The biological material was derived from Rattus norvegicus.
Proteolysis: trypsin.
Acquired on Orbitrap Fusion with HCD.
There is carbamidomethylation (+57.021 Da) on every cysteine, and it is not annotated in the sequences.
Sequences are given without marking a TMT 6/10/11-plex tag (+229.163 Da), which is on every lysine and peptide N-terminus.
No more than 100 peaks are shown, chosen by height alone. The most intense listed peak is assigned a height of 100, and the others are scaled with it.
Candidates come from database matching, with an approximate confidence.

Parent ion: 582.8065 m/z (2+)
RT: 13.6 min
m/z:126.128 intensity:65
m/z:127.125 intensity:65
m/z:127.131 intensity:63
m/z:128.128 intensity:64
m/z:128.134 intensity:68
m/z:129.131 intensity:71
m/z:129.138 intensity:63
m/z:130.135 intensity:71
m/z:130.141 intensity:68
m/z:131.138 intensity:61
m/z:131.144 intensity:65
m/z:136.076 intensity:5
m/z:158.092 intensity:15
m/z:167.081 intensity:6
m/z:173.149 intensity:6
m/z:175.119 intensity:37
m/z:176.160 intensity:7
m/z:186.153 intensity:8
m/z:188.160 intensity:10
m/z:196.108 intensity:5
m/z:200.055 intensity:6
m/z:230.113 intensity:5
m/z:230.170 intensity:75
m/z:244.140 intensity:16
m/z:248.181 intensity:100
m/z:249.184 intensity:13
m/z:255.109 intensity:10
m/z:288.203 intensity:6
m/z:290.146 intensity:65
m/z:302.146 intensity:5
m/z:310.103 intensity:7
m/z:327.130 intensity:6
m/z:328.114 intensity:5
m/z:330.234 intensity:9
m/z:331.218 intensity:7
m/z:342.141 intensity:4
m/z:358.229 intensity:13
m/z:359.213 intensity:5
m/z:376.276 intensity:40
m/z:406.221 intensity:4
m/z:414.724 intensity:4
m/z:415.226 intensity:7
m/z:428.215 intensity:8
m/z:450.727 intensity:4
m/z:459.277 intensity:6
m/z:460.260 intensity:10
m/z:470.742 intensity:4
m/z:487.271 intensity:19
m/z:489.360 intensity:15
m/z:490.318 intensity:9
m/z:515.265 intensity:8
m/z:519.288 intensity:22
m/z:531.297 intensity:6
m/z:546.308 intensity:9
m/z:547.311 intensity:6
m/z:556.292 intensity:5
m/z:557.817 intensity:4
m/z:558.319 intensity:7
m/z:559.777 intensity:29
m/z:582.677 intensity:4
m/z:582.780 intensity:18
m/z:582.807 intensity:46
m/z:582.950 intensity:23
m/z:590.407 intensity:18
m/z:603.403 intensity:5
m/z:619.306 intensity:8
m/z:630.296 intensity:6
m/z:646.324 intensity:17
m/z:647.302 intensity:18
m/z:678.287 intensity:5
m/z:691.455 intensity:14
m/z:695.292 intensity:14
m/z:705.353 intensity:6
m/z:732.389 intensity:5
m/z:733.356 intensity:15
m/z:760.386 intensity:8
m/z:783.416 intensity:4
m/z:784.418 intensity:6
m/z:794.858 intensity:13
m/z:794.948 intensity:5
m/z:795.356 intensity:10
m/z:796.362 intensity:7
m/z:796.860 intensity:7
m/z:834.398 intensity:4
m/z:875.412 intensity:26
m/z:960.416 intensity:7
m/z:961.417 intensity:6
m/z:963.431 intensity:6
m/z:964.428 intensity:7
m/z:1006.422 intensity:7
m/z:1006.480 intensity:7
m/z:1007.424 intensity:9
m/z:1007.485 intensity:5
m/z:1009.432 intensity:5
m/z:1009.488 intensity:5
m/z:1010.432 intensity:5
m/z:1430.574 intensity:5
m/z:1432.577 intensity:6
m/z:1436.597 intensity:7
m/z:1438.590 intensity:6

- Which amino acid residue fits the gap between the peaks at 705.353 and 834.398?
  With a residue mass of 129.043, glutamate (E) matches the gap of 129.045.

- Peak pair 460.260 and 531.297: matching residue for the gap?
  The gap amounts to 71.037; the matching residue is alanine (A) at residue mass 71.037.

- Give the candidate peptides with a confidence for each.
  TEADSISGR [very high]

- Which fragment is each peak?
  m/z 126.128: reporter ion
m/z 127.125: reporter ion
m/z 127.131: reporter ion
m/z 128.128: reporter ion
m/z 128.134: reporter ion
m/z 129.131: reporter ion
m/z 129.138: reporter ion
m/z 130.135: reporter ion
m/z 130.141: reporter ion
m/z 131.138: reporter ion
m/z 131.144: reporter ion
m/z 158.092: y_1-NH3
m/z 175.119: y_1
m/z 230.170: intact tag
m/z 302.146: y_3-NH3
m/z 331.218: b_1
m/z 415.226: y_4-NH3
m/z 460.260: b_2
m/z 519.288: y_5
m/z 531.297: b_3
m/z 582.807: parent 2+
m/z 646.324: b_4
m/z 705.353: y_7
m/z 733.356: b_5
m/z 834.398: y_8